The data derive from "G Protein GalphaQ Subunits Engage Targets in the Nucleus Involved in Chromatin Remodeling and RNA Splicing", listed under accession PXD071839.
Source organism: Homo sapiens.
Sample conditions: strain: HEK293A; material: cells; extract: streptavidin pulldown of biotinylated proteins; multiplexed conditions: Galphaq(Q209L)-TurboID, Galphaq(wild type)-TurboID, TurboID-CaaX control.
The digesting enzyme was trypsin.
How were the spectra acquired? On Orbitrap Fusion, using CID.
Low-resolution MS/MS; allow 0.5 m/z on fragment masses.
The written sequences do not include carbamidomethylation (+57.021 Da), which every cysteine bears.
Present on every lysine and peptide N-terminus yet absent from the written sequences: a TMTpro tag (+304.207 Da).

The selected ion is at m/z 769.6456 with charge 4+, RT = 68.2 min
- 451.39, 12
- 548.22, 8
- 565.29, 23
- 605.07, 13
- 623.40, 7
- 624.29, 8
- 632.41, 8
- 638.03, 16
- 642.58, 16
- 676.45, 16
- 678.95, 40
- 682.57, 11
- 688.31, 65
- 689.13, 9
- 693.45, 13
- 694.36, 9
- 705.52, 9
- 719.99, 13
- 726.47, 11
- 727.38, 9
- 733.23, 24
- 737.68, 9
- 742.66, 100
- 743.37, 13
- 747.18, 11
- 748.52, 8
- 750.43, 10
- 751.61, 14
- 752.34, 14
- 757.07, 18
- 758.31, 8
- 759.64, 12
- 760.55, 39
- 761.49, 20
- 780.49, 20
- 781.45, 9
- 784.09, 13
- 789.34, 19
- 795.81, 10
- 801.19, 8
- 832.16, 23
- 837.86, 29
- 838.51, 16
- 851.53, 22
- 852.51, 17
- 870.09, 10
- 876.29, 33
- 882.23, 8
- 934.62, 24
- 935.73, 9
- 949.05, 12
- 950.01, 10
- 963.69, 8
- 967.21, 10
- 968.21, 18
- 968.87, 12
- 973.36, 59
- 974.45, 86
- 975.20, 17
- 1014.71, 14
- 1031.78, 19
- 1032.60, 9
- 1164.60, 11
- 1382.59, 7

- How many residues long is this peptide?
  Its length is 19 residues.

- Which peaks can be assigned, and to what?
  451.39 y1 +K, 565.29 y2 +N, 693.45 y3 +Q, 780.49 y4 +S, 851.53 y5 +A, 1014.71 y6 +Y, 605.07 y8^2 +GH, 726.47 b3 +EYE, 1164.60 b7, 870.09 b10^2 +KAA, 934.62 b11^2 +E, 623.40 b11^3, 642.58 b12^3 +G, 1031.78 b13^2 +H, 688.31 b13^3, 742.66 b14^3 +Y, 676.45 y3-17 or y13^3, 781.45 y4 M+1

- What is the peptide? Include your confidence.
  EYEGHEDKAAEGHYASQNK
Probability correct: 99%
Not ruled out: none close

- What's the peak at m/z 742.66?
  The peak at m/z 742.66 belongs to b14^3, i.e. the first 14 residues (EYEGHEDKAAEGHY), charge 3+.